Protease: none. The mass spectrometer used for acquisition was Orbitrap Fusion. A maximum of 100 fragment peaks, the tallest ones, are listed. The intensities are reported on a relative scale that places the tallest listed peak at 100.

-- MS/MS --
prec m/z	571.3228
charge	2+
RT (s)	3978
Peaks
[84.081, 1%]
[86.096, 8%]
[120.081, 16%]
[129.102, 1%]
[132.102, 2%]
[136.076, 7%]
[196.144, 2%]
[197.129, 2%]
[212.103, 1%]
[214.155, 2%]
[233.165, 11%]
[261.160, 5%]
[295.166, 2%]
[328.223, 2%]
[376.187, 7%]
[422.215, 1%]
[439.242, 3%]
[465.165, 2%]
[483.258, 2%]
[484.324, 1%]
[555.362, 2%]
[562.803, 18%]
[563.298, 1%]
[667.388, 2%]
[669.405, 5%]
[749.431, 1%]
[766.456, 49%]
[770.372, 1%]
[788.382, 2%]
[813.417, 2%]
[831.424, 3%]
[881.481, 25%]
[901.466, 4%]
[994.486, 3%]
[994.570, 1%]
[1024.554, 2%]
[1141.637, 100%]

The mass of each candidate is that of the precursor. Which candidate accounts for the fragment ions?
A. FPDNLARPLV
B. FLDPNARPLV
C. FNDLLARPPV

Answer: B
Ion types: b and y; matched: 5 for A, 10 for B and 2 for C.

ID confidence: 0.99
Fragment assignments:
86.10 → immonium L/I
120.08 → immonium F
212.10 → PN internal
233.17 → a2
261.16 → b2
328.22 → y3
376.19 → b3
439.24 → PNAR internal
484.32 → y4
555.36 → y5
562.80 → parent-NH3²⁺
669.41 → y6
749.43 → y7-NH3
766.46 → y7
881.48 → y8
994.57 → y9
1024.55 → b9
1141.64 → parent